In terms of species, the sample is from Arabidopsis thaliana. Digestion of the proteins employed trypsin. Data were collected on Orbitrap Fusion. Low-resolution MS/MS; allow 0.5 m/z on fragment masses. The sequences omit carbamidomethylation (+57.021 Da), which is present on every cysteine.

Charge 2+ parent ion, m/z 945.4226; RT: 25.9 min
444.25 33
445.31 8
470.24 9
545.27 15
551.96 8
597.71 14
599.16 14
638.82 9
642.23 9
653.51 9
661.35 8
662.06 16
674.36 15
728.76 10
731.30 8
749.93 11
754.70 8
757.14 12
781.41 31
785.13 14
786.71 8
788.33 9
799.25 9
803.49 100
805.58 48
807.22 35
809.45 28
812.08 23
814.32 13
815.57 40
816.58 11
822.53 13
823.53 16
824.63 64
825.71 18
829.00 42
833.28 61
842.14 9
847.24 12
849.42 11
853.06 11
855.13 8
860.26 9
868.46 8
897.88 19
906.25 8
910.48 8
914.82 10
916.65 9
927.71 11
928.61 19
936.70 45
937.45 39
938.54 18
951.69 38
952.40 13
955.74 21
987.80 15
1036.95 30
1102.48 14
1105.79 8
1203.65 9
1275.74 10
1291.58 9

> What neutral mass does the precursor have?
1888.831 Da, obtained as 2 × (m/z − 1.00728).

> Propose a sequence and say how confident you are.
1. QDGEGEATDAKNETPAEK	confident

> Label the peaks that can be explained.
444.25 (y4), 445.31 (y4 isotope), 470.24 (b5-NH3), 545.27 (y5), 599.16 (b6-NH3), 674.36 (y6), 731.30 (y14++), 788.33 (b8 or y7), 916.65 (y8), 936.70 (prec-H2O++), 1102.48 (b11 or y10), 1203.65 (y11)

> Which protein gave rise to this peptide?
RGG repeats nuclear RNA binding protein B (RGGB, O23593), residues 189 to 206 (not unique: other genes encoding it, 3).

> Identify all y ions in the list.
y4, y5, y6, y8, y11 and y14.